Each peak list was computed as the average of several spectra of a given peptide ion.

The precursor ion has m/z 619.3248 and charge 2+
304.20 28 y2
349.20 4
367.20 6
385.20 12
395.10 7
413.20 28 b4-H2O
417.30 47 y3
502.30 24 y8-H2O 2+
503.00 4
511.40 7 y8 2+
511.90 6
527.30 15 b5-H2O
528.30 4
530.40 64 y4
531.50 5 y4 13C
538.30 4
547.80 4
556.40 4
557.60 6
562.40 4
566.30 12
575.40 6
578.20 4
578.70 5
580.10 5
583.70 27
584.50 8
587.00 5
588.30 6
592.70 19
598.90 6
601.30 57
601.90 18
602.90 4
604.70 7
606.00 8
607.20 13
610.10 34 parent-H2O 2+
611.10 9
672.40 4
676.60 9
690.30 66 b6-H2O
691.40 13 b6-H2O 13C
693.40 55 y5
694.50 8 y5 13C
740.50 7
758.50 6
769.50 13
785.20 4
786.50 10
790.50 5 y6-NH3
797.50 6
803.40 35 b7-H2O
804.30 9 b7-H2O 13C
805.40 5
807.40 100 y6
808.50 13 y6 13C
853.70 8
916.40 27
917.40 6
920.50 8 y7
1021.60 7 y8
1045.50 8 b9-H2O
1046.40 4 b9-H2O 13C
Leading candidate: ESTINYLLER
Match probability: 99%
Elemental formula: C54H88N14O19 | Explained intensity: 60% | Bond coverage: 7 of 9 | From protein: U3 small nucleolar RNA-associated protein 20 (utp20, O60055) | Protein positions: 1981-1990 | Species: Schizosaccharomyces pombe

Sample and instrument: The sample material stems from Schizosaccharomyces pombe. MS2 fragmentation method: CID. Fragment masses are of low resolution, good to about 0.5 m/z.